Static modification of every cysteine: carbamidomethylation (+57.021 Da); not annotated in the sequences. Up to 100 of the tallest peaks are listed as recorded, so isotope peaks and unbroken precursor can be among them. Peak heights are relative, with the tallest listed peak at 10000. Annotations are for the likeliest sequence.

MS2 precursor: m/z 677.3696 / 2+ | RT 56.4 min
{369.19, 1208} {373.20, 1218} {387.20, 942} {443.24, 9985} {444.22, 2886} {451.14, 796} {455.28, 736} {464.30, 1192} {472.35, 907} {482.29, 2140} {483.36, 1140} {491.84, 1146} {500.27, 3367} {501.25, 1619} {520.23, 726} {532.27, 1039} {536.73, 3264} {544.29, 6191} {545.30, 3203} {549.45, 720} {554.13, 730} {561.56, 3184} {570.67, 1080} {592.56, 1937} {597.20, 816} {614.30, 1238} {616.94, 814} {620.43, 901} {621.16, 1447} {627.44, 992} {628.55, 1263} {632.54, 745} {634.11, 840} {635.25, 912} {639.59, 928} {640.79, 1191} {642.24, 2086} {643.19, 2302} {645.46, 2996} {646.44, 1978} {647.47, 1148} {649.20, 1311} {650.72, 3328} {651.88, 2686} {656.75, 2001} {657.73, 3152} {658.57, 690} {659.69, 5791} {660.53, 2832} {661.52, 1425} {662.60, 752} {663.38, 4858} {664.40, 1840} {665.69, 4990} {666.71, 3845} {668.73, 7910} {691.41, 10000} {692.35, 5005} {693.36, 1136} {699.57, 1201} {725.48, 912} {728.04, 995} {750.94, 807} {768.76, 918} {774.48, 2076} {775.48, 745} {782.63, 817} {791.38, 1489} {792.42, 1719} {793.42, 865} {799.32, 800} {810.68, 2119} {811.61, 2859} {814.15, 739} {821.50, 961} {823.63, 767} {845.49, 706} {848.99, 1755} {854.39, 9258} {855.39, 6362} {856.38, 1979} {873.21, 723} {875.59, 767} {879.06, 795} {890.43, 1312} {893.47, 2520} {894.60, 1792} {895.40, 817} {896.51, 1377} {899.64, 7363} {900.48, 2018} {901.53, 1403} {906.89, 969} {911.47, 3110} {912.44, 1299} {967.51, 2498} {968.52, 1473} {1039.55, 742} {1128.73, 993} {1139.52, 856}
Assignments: 691.41 (y6); 443.24 (y4); 854.39 (y7); 668.73 (parent-H2O++); 855.39 (y7 isotope); 544.29 (y5); 692.35 (y6 isotope); 663.38 (b6); 500.27 (b5); 911.47 (b8); 444.22 (y4 isotope); 893.47 (b8-H2O); 967.51 (y8); 482.29 (b5-H2O); 664.40 (b6 isotope); 894.60 (b8-H2O isotope); 792.42 (b7-H2O); 968.52 (y8 isotope); 912.44 (b8 isotope); 369.19 (b4-H2O); 387.20 (b4); 472.35 (a5); 793.42 (b7-H2O isotope); 1139.52 (y10); 520.23 (y9++)
Possible sequences:
1. LTTALYFTPNGR [0.99]
Chemical formula: C62H96N16O18; Precursor mass error: +11.7 ppm; Share of listed intensity explained: 42%; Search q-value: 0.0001; Neutral mass: 1352.725 Da; Order not fixed by the main ion series: L1-T2, P9-R12

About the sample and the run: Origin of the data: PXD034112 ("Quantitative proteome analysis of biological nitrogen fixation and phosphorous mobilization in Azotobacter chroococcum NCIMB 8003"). Sample conditions: organism: Azotobacter chroococcum; strain: NCIMB 8003; material: cells. The proteins were cleaved with trypsin. Acquired on Orbitrap Fusion with CID. Fragment masses are of low resolution, good to about 0.5 m/z.